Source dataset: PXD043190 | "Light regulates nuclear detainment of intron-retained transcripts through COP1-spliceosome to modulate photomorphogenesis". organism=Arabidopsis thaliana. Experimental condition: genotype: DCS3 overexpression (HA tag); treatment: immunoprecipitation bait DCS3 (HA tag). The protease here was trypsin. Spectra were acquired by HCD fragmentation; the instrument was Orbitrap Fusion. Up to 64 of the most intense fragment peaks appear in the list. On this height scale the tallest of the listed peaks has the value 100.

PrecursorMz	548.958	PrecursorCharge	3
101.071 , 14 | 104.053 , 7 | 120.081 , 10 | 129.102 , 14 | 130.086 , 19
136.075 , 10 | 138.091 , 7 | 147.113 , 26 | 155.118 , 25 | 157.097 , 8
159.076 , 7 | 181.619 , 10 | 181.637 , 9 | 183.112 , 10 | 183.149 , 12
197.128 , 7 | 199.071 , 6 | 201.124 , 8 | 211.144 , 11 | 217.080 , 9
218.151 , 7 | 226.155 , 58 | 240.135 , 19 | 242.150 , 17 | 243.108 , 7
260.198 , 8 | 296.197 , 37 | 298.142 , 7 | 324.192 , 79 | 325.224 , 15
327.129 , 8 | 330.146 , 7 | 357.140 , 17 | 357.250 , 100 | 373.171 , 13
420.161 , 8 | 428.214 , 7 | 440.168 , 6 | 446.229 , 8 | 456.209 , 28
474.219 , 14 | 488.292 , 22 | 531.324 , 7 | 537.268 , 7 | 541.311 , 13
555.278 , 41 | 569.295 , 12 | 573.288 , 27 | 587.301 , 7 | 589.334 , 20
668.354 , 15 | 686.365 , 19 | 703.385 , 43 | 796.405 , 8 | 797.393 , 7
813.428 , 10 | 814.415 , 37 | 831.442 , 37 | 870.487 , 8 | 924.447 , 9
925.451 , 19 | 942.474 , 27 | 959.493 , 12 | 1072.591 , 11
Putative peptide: VGTDTVLQQNTMPLK
How sure: near certain, 99%
Modified residues: none | Share of listed intensity explained: 64% | Bond coverage: 12 of 14 | Precursor neutral mass: 1643.852 Da
Peak assignments: {"y(3)": 357.250, "y(6)": 703.385, "b(6)-H2O": 555.278, "b(8)": 814.415, "y(7)": 831.442, "b(5)-H2O": 456.209, "b(6)": 573.288, "b(9)": 942.474, "y(1)": 147.113, "y(4)": 488.292, "y(5)": 589.334, "b(9)-NH3": 925.451, "b(3)-H2O": 240.135, "y(1)-NH3": 130.086, "b(7)": 686.365, "internal LQ": 242.150, "b(7)-H2O": 668.354, "Q immonium": 101.071, "b(5)": 474.219, "a(2)": 129.102, "b(4)": 373.171, "y(8)": 959.493, "internal PL-CO": 183.149, "y(9)": 1072.591, "internal PL": 211.144, "y(7)-H2O": 813.428, "internal TV-H2O": 183.112, "internal TD": 217.080, "y(2)": 260.198, "b(2)": 157.097, "b(8)-H2O": 796.405, "internal TV": 201.124, "internal QN": 243.108, "internal GT": 159.076, "b(8)-NH3": 797.393, "internal TMP": 330.146, "M immonium": 104.053, "internal TD-H2O": 199.071}